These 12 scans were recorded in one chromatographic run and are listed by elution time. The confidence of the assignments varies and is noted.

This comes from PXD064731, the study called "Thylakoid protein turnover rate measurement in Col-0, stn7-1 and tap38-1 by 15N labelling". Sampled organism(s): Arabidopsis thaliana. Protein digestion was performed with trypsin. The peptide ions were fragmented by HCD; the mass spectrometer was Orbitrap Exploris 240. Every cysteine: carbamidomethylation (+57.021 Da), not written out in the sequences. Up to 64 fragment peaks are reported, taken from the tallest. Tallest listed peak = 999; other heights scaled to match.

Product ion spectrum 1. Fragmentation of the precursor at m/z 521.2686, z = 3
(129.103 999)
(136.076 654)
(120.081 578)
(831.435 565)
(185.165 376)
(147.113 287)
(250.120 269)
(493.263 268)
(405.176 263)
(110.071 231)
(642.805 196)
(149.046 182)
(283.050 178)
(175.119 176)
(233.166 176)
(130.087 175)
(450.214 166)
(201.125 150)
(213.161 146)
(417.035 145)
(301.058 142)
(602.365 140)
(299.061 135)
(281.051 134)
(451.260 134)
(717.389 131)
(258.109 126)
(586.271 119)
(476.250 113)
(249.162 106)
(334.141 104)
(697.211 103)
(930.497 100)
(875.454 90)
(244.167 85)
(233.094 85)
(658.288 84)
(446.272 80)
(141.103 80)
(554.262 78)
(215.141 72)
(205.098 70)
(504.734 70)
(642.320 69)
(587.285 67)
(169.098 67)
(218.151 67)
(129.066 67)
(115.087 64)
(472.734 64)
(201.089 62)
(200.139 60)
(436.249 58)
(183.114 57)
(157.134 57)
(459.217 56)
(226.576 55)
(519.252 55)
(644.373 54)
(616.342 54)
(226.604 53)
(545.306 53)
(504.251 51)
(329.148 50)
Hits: unassigned

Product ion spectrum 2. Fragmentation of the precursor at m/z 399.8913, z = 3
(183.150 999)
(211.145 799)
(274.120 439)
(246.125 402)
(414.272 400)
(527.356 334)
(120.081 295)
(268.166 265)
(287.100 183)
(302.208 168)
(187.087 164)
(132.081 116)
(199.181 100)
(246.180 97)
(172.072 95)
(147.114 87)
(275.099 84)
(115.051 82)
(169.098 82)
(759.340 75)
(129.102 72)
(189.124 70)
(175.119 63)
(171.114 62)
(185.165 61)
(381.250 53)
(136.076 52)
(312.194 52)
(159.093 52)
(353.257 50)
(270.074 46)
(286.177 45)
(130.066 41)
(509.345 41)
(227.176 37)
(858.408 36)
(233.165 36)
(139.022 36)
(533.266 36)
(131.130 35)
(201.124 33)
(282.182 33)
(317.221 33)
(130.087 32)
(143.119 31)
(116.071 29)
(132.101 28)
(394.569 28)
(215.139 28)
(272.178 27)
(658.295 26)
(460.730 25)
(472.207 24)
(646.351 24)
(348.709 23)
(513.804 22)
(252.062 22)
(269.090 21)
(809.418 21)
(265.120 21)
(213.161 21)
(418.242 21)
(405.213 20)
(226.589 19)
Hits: {"IIIVTWCHR": 0.70, "something else": 0.30}
Fragment assignments: 175.12 y_1 | 472.21 y_3 | 658.30 y_4 | 759.34 y_5 | 858.41 y_6 | 227.18 b_2 | 199.18 a_2 | 159.09 immonium W

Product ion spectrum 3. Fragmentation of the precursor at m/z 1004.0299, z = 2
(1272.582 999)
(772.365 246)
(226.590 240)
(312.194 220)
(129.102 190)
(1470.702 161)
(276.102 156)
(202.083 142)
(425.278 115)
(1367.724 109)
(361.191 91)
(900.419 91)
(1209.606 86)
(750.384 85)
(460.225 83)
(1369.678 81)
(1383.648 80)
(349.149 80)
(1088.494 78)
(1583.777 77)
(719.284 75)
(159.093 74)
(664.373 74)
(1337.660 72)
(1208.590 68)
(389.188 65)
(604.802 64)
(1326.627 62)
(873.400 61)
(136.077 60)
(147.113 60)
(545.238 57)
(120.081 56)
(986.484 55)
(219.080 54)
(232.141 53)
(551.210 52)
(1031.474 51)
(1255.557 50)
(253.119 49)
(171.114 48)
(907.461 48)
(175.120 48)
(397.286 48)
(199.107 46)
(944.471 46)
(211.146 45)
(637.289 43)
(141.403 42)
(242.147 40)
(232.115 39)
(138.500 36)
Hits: unassigned

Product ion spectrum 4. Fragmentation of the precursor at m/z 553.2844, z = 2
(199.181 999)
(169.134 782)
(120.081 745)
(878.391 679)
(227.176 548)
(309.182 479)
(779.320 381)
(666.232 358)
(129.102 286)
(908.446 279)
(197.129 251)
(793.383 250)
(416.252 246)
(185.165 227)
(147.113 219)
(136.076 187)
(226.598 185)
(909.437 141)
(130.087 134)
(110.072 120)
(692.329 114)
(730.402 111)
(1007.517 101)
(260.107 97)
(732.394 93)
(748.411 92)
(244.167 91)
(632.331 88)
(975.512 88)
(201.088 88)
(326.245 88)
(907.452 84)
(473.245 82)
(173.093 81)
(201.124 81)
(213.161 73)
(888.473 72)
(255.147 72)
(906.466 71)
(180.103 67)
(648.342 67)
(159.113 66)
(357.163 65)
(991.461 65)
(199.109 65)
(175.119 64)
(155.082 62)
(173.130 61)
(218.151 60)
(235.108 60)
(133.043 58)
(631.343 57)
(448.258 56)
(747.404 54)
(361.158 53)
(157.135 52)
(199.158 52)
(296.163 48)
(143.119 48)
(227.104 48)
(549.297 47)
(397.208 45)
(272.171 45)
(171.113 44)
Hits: unknown

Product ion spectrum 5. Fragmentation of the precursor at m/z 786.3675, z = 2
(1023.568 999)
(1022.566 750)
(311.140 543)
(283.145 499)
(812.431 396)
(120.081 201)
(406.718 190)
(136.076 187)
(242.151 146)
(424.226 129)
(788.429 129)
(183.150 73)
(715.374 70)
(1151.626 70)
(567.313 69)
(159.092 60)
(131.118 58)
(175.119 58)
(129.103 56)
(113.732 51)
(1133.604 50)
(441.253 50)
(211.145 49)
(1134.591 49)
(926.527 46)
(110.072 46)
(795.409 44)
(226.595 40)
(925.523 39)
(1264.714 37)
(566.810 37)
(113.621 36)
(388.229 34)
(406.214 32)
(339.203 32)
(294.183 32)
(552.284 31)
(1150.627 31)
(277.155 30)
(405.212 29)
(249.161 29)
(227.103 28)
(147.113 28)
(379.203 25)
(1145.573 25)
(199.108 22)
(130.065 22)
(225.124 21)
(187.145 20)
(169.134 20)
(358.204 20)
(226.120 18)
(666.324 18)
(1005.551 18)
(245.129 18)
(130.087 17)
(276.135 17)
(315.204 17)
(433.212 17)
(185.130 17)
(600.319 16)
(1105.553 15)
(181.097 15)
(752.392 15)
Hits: no peptide assigned

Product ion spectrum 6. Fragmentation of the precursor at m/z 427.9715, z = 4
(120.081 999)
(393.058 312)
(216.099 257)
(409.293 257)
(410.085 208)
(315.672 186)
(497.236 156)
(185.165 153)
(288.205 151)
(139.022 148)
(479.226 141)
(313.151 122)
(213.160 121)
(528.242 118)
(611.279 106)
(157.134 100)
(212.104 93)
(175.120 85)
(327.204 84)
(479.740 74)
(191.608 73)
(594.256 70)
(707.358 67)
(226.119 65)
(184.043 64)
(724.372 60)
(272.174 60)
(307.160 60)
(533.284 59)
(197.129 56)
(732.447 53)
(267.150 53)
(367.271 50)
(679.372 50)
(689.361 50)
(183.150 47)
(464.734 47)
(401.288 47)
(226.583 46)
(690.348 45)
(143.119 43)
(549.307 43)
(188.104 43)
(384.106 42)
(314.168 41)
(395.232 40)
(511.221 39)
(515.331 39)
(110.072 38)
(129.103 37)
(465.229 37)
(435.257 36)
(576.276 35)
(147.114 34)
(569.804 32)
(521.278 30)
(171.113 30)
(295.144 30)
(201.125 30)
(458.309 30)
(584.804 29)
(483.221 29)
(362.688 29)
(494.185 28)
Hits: no peptide assigned

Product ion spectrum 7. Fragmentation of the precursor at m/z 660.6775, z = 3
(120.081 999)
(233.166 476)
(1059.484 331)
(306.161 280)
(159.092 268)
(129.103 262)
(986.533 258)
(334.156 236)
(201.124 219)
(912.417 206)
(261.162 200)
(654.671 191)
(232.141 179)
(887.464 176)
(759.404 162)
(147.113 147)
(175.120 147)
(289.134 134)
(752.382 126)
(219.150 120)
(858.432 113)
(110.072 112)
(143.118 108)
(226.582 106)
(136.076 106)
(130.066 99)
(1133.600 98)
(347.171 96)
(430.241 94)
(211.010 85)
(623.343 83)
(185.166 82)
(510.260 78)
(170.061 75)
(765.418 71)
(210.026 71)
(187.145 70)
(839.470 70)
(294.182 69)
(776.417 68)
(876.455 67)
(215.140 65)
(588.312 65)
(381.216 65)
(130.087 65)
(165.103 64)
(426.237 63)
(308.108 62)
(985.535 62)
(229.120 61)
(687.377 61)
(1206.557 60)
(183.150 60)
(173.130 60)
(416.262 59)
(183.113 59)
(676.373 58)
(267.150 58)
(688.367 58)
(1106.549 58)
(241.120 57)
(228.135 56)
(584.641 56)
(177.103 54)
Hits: unidentified

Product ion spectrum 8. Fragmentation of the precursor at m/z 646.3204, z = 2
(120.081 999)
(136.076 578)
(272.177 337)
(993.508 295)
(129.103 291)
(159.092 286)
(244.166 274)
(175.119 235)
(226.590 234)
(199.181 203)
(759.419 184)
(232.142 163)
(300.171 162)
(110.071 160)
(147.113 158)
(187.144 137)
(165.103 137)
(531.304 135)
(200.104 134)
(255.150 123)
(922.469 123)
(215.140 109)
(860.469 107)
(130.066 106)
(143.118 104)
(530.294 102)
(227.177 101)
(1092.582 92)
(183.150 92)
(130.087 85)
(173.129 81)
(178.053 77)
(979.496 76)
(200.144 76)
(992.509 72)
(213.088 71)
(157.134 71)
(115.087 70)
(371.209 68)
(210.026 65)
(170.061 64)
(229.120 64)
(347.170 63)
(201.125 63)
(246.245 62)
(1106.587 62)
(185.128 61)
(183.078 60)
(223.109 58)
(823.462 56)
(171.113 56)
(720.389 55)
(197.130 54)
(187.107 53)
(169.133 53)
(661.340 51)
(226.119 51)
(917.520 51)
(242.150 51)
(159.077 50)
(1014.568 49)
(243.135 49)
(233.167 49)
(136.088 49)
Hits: not identified

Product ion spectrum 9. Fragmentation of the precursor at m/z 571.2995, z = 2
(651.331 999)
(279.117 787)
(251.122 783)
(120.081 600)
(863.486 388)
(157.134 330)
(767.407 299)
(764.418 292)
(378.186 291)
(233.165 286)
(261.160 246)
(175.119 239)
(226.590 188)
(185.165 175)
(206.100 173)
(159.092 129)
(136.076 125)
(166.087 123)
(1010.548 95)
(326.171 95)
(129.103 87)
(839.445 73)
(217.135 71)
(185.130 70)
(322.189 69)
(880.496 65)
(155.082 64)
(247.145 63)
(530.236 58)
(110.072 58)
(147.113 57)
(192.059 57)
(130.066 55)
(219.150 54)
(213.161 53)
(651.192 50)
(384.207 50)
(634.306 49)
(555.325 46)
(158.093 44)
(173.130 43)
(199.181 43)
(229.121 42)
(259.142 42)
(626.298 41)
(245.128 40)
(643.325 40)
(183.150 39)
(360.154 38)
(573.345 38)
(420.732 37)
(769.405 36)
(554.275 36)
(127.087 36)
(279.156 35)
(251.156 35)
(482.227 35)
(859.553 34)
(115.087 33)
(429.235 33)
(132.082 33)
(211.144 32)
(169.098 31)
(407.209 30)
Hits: {"MFVIEVEFK": 0.50, "something else": 0.50}
Fragment assignments: 147.11 y_1 | 651.33 y_5 | 326.17 y_5^2+ | 764.42 y_6 | 863.49 y_7 | 1010.55 y_8 | 279.12 b_2 | 378.19 b_3 | 129.10 y_1-18 | 634.31 y_5-17 | 251.12 a_2 | 185.17 VI-28 internal | 213.16 VI internal | 219.15 FV-28 internal | 247.15 FV internal | 120.08 immonium F

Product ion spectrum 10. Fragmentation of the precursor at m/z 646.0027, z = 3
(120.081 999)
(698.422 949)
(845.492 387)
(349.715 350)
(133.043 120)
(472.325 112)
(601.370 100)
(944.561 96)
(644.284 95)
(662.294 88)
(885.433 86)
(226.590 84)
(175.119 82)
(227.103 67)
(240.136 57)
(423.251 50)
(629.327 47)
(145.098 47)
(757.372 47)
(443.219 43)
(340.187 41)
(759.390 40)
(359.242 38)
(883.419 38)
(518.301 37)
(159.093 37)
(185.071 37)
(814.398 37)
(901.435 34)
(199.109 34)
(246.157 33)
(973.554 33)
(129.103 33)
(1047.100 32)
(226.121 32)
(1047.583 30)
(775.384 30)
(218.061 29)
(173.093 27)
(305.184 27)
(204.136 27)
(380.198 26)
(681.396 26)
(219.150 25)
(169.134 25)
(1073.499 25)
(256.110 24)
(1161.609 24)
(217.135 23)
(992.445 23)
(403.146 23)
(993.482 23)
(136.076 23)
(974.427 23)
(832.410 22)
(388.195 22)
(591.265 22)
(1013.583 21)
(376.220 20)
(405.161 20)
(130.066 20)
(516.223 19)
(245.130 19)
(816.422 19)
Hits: no reliable match

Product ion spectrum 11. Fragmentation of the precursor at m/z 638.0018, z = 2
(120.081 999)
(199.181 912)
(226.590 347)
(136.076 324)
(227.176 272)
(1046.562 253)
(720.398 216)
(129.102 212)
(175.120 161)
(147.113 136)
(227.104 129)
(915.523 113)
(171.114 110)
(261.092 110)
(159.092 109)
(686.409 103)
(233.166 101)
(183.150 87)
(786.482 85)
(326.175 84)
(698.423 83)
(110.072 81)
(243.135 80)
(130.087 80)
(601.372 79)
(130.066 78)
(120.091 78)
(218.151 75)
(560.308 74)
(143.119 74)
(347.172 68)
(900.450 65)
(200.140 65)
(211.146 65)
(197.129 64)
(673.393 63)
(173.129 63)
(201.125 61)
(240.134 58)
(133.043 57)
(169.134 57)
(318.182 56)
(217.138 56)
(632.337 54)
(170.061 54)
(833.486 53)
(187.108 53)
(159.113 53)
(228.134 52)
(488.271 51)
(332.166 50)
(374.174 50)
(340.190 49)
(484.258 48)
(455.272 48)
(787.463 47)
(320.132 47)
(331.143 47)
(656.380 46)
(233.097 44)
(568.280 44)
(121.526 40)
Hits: unknown

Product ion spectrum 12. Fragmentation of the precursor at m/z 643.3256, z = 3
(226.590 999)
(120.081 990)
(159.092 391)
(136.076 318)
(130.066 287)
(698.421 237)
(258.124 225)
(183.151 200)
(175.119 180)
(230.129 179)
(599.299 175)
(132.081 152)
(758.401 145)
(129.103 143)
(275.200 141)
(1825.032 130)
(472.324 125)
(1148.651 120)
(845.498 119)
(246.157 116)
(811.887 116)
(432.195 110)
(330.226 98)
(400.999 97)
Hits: unassigned